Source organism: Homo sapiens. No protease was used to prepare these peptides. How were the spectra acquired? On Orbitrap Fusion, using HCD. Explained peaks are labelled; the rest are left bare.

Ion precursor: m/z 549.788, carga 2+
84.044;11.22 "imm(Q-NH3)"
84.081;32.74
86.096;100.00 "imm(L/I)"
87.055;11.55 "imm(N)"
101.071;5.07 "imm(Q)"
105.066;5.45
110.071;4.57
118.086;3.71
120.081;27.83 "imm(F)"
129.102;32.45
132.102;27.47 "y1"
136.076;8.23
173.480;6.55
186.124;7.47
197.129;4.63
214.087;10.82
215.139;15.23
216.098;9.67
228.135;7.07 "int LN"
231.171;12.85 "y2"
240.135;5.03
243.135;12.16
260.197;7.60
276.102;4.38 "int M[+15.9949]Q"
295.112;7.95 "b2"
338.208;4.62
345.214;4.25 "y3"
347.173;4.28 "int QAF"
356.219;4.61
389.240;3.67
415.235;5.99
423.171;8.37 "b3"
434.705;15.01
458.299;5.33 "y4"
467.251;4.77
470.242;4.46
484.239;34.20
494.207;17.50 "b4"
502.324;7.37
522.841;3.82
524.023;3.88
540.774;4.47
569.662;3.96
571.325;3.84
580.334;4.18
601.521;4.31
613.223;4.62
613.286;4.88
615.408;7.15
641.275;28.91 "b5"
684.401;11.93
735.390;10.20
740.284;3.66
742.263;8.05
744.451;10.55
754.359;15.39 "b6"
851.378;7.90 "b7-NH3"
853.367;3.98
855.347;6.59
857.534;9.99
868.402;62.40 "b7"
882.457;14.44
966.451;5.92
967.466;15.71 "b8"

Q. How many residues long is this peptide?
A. A total of 9 residues.

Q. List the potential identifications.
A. FM[+15.9949]QAFLNVL - 0.99
Looks chimeric with: ELIELLEKI (2+), giving 243.135: b2 | 260.197: y2 | 356.219: b3 | 389.240: y3 | 502.324: y4 | 615.408: y5 | 744.451: y6 | 857.534: y7